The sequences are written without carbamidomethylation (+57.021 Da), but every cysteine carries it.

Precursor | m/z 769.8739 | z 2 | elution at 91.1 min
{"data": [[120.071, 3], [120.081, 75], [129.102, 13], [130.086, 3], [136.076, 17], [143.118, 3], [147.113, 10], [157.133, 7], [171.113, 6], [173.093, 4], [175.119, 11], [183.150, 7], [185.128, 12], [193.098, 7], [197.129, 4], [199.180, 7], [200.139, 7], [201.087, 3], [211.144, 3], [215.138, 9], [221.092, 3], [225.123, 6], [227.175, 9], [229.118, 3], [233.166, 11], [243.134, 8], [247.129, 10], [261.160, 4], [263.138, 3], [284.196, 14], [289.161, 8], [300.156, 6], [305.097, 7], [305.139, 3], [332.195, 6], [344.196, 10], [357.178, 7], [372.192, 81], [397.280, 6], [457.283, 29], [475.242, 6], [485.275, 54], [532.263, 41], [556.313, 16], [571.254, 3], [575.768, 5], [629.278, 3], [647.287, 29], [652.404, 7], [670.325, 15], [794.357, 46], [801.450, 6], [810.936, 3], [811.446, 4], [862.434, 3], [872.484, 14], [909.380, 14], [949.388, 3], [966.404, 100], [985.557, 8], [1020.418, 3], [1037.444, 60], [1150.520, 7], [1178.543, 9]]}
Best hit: QLFLAGDFN[Deamidated]GWNR, 0.99
Modified residues: deamidation on N9
Theoretical neutral mass: 1537.7314 Da
Share of listed intensity explained: 68%
Cleavages seen: 10 of 12
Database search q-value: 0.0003
Taxon: Psylliodes chrysocephalus
Fragment ions: 120.081: imm(F), 157.133: int. LA-CO, 175.119: y1, 185.128: int. LA, 225.123: b2-NH3, 233.166: int. LF-CO, 261.160: int. LF, 289.161: y2, 332.195: int. FLA, 357.178: int. LAGD, 372.192: b3-NH3, 475.242: y3, 485.275: b4-NH3, 532.263: y4, 556.313: b5-NH3, 575.768: y10²⁺, 647.287: y5, 794.357: y6, 909.380: y7, 949.388: y8-NH3, 966.404: y8, 1020.418: y9-NH3, 1037.444: y9, 1150.520: y10

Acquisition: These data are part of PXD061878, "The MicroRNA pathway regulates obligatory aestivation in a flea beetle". Organism of origin: Psylliodes chrysocephalus. Sample details: material: whole body, adult females (pool of 4). The proteins underwent trypsin digestion. Fragmentation was carried out by HCD, with Q Exactive as the instrument.